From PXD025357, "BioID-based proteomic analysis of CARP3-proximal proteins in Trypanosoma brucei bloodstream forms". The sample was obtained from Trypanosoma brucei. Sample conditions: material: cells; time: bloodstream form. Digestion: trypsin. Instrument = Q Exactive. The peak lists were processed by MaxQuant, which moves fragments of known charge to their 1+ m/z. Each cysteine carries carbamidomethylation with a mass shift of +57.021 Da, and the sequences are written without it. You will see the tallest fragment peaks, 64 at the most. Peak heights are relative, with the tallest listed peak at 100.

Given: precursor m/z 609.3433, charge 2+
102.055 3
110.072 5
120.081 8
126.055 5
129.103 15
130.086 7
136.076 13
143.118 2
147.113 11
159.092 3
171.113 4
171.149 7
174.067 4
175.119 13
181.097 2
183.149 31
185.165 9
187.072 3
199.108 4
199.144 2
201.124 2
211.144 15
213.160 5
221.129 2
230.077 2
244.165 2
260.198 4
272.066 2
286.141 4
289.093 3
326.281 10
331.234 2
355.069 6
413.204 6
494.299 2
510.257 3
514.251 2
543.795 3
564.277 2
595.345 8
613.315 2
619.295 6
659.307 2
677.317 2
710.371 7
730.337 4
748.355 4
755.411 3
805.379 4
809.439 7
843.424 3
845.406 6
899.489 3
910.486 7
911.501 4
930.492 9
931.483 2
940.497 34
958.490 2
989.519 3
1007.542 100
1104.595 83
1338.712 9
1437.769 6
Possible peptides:
1. LPPTVDTYALK - confident
Chemical formula: C57H92N12O17
Explained intensity: 64%
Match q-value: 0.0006
Species: Trypanosoma brucei
Ion assignments:
y1-H2O	129.103
y1-NH3	130.086
imm Y	136.076
y1	147.113
int(PT-CO)	171.113
int(PT-H2O)	181.097
a2	183.149
int(PT)	199.108
int(TV)	201.124
b2	211.144
y2	260.198
y3	331.234
int(PTVD)	413.204
y4	494.299
int(PPTVD)	510.257
int(PTVDT)	514.251
y10-H2O^2	543.795
y5	595.345
int(PTVDTY)	677.317
y6	710.371
y7	809.439
y8	910.486
a9	930.492
b9	958.490
y9	1007.542
y10	1104.595